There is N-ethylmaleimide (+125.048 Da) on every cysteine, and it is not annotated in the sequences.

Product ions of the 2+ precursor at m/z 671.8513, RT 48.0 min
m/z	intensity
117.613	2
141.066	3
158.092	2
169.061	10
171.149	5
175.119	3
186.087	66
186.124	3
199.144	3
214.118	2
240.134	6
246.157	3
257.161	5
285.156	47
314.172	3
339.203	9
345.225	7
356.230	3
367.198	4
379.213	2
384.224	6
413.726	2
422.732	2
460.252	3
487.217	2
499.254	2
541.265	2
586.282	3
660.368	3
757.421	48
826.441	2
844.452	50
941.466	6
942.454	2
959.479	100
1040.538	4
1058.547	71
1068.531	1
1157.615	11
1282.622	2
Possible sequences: {"ANVVDSPSLDVAR": "almost certain"}
Mods: none
Formula: C56H95N17O21
Error: -0.6 ppm
Intensity explained: 95%
Order taken from the database: A1-N2, S8-L9
Marked peaks:
175.119 → y1
246.157 → y2
345.225 → y3
460.252 → y4
660.368 → y6
757.421 → y7
379.213 → y7++
844.452 → y8
422.732 → y8++
959.479 → y9
1058.547 → y10
1157.615 → y11
186.087 → b2
285.156 → b3
384.224 → b4
499.254 → b5
586.282 → b6
826.441 → y8-H2O
413.726 → y8-H2O++
941.466 → y9-H2O
942.454 → y9-NH3
1040.538 → y10-H2O
169.061 → b2-NH3
367.198 → b4-NH3
158.092 → a2
257.161 → a3
356.230 → a4
171.149 → int. VV-CO
186.124 → int. NV-CO
199.144 → int. VV
214.118 → int. NV
314.172 → int. VVD

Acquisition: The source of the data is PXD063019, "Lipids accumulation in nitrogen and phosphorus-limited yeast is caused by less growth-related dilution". Species listed for the study: Yarrowia lipolytica and Rhodotorula toruloides. Digested with trypsin. Which fragmentation method? HCD.